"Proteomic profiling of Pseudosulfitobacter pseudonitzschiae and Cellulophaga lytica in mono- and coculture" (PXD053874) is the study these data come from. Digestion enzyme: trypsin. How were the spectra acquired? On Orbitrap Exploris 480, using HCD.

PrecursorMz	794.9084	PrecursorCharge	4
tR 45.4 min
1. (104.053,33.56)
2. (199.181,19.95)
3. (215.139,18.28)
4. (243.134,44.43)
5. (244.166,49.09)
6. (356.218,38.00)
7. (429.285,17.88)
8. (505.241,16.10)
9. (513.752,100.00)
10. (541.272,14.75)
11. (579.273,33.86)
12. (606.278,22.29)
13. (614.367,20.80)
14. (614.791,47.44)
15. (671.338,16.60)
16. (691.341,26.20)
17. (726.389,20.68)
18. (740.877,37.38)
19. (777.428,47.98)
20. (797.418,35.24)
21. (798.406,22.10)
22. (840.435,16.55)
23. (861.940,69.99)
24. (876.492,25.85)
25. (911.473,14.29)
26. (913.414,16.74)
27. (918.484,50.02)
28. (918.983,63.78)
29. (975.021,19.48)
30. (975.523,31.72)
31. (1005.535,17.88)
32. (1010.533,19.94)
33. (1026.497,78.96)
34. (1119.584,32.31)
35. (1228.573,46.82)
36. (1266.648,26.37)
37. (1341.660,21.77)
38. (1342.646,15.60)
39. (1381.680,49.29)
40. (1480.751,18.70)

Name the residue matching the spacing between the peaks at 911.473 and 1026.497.
For a gap of 115.024, the match is aspartate (D), with residue mass 115.027.

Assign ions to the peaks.
244.17 (y2 +PK), 429.29 (y4 +GK), 614.37 (y6 +NA), 777.43 (y7 +Y), 876.49 (y8 +V), 1005.54 (y9 +E), 1119.58 (y10 +N), 1266.65 (y11 +F), 1381.68 (y12 +D), 691.34 (y12^2), 1480.75 (y13 +V), 740.88 (y13^2), 797.42 (y14^2 +L), 861.94 (y15^2 +E), 918.48 (y16^2 +I), 975.02 (y17^2 +L), 1010.53 (y18^2 +A), 726.39 (b7), 840.44 (b8 +N), 911.47 (b9 +A), 1026.50 (b10 +D), 513.75 (b10^2), 579.27 (b11^2 +M), 1228.57 (b12 +A), 614.79 (b12^2), 1341.66 (b13 +L), 671.34 (b13^2), 505.24 (b10-17^2), 606.28 (b12-17^2), 215.14 (int. IE-28), 243.13 (int. IE), 356.22 (int. LIE), 104.05 (M immonium), 918.98 (y16^2 M+1), 975.52 (y17^2 M+1)

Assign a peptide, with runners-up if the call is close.
LGNRLGDNADMALIELVDFNEVYNAGKPK
Confidence: almost certain

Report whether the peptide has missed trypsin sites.
The peptide has 1, after R4.

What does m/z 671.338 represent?
What appears at m/z 671.338 is b13^2, namely the first 13 residues (LGNRLGDNADMAL), charge 2+.

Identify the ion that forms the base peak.
Ion b10^2 is the peak at m/z 513.752: the first 10 residues (LGNRLGDNAD), charge 2+.